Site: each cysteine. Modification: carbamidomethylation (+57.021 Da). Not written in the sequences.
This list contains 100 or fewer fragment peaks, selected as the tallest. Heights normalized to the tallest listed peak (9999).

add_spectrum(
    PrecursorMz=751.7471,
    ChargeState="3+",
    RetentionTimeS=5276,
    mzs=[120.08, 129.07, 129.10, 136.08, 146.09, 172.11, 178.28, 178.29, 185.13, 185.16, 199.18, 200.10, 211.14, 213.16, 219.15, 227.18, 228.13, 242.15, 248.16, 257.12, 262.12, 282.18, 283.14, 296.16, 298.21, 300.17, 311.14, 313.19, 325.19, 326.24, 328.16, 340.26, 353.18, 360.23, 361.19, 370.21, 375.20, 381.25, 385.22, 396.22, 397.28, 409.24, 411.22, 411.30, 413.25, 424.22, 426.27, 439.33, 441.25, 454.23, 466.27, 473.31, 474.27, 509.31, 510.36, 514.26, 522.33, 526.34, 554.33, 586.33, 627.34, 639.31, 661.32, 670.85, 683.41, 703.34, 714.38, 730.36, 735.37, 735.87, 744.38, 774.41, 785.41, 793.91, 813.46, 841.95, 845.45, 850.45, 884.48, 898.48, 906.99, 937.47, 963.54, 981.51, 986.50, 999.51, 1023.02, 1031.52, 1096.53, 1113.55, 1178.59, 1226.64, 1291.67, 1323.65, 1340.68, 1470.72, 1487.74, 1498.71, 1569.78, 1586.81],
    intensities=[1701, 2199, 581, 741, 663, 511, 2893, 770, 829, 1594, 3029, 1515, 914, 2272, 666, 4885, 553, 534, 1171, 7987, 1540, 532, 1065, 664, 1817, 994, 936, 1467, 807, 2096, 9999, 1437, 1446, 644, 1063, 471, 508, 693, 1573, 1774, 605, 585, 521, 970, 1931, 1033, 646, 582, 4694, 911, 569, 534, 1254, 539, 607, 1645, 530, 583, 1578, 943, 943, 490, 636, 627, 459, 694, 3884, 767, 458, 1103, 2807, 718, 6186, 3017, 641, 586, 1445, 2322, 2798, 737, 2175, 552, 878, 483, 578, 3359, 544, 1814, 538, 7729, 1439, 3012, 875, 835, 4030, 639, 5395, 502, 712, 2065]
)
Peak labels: {"y2": 248.16, "y3": 385.22, "y4": 514.26, "y5": 627.34, "y6": 714.38, "y7": 785.41, "y8": 884.48, "y9": 999.51, "y10": 1113.55, "y11": 1226.64, "y12": 1340.68, "y12++": 670.85, "y13": 1487.74, "y13++": 744.38, "y14": 1586.81, "y14++": 793.91, "y15++": 850.45, "y16++": 906.99, "y17++": 963.54, "b2": 129.07, "b3": 257.12, "b4": 328.16, "b5": 441.25, "b6": 554.33, "y1-H2O": 129.10, "y9-H2O": 981.51, "y10-NH3": 1096.53, "y12-NH3": 1323.65, "y13-NH3": 1470.72, "y13-H2O++": 735.37, "y13-NH3++": 735.87, "y14-NH3": 1569.78, "y15-NH3++": 841.95, "y16-NH3++": 898.48, "b4-NH3": 311.14, "b5-NH3": 424.22, "a4": 300.17, "a5": 413.25, "a6": 526.34, "int(AQ-CO)": 172.11, "int(AI)": 185.13, "int(IV-CO)": 185.16, "int(II-CO)": 199.18, "int(AQ)": 200.10, "int(IV)": 213.16, "int(II)": 227.18, "int(NL)": 228.13, "int(FN)": 262.12, "int(AII)": 298.21, "int(QAI)": 313.19, "int(IIV)": 326.24, "int(III)": 340.26, "int(IVF)": 360.23, "int(VFN)": 361.19, "int(FNL)": 375.20, "int(AIII)": 411.30, "int(QAII)": 426.27, "int(IIIV)": 439.33, "int(IIVF)": 473.31, "int(IVFN)": 474.27, "imm. F": 120.08}
Rank 1: GAQAIIIVFNLNDVASLEHTK
Estimated probability: 99%
PTMs: none
Chemical formula: C101H165N27O31
Matched intensity: 79%
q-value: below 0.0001
Source protein: Ras-related protein Rab-34 (RAB34, Q9BZG1)
Residues: 124-144

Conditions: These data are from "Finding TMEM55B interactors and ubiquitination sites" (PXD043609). Sampled organism(s): Homo sapiens. Recorded for this sample: strain: U2OS; material: cells; genotype: overexpression of TMEM55B-GFP; extract: GFP immunoprecipitation, gel bands. Protease: trypsin. Spectra from Orbitrap Fusion Lumos, fragmentation method HCD.